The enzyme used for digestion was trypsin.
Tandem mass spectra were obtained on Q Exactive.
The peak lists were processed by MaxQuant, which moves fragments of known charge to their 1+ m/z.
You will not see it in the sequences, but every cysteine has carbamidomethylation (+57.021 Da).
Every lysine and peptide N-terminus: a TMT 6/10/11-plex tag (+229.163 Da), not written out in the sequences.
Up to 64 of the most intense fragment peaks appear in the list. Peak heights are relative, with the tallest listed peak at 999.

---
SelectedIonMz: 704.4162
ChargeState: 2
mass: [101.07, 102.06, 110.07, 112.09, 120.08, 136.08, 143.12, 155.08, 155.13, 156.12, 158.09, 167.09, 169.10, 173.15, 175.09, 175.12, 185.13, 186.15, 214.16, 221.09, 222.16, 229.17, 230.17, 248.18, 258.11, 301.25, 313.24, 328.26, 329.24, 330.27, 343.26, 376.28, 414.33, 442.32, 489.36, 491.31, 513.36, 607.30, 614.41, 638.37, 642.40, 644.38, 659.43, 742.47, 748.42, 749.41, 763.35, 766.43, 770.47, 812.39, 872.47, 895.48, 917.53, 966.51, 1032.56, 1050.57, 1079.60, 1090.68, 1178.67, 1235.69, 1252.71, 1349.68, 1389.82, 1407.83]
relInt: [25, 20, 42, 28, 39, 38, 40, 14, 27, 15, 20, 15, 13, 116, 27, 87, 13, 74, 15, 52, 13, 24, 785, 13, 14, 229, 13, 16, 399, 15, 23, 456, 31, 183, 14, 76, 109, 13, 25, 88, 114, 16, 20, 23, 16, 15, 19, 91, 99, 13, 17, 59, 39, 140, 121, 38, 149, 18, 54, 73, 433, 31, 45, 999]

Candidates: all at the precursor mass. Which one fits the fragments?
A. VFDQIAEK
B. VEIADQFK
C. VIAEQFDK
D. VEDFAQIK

C - VIAEQFDK.

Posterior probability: 99%
Fragment annotation: y_1 (376.28), y_2 (491.31), y_3 (638.37), y_4 (766.43), y_5 (895.48), y_6 (966.51), y_7 (1079.60), b_1 (329.24), b_2 (442.32), b_3 (513.36), b_4 (642.40), b_5 (770.47), b_6 (917.53), b_7 (1032.56), y_4-H2O (748.42), y_4-NH3 (749.41), a_1 (301.25), a_2 (414.33), a_4 (614.41), a_5 (742.47), parent (1407.83), internal-IA (185.13), internal-EQ (258.11), Imm-Q (101.07), Imm-E (102.06), Imm-F (120.08), whole tag (230.17)